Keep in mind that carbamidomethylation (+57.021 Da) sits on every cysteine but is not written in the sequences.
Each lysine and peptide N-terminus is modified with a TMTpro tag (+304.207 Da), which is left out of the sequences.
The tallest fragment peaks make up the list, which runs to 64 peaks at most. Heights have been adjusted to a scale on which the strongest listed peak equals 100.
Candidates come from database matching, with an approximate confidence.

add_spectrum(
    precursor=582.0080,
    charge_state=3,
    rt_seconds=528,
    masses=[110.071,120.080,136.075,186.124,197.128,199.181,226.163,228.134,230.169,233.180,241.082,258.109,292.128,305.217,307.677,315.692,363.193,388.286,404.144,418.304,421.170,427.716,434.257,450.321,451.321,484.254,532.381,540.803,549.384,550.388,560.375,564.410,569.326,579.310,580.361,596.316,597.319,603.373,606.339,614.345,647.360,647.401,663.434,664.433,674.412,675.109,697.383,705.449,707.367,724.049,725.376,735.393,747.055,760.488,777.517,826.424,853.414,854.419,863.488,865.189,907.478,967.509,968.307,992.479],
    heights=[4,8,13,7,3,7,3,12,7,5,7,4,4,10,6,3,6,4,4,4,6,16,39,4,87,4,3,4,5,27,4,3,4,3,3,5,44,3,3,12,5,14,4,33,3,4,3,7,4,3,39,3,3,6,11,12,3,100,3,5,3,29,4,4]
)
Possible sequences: {"EYQELLNVK": "confident, 99%"}
Mods: only the fixed ones; Theoretical neutral mass: 1743.0064 Da; Mass error: -2.4 ppm; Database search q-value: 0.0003; Source protein: Peripherin (PRPH, P41219); Protein positions: 378-386; Protein's organism: Homo sapiens
Assigned peaks:
imm Y	136.075
y1(2+)	226.163
internal-LN	228.134
internal-QE	258.109
internal-YQ	292.128
cleaved tag	305.217
internal-YQE	421.170
b1	434.257
y1	451.321
y2-H2O	532.381
y2	550.388
a2	569.326
b2-H2O	579.310
b2	597.319
y3-NH3	647.401
y3	664.433
a3	697.383
b3-H2O	707.367
b3	725.376
y4-NH3	760.488
y4	777.517
a4	826.424
b4	854.419
b5	967.509

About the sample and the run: The sample is from Homo sapiens. Digestion: trypsin. Fragmentation was carried out by HCD, with Orbitrap Astral as the instrument.